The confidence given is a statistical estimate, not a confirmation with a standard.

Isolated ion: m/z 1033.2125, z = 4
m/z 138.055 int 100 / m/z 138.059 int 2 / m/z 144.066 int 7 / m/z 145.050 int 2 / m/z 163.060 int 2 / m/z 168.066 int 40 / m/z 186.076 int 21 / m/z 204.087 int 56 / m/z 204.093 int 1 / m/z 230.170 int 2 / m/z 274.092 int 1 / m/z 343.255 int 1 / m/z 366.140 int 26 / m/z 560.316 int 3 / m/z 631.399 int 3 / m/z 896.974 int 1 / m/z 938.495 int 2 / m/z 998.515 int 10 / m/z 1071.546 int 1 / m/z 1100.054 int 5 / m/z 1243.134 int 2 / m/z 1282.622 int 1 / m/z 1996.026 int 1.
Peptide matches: unassigned

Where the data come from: The analysed material came from Mus musculus. RIPA lysis, acetone precipitation, reduction/alkylation, trypsin digestion, TMT11plex labelling per tissue (5 male, 5 female, pooled reference), ZIC-HILIC glycopeptide enrichment; nanoLC on Aurora column, Orbitrap Exploris 240, positive DDA, stepped HCD for glycopeptides. The sample: strain: C57BL/6N; material: small intestine; extract: glycopeptide enriched (ZIC-HILIC); sex: 5 male and 5 female mice plus pooled reference in one TMT set. Enzyme used for proteolysis: trypsin. Spectra were recorded on Orbitrap Exploris 240 using HCD fragmentation.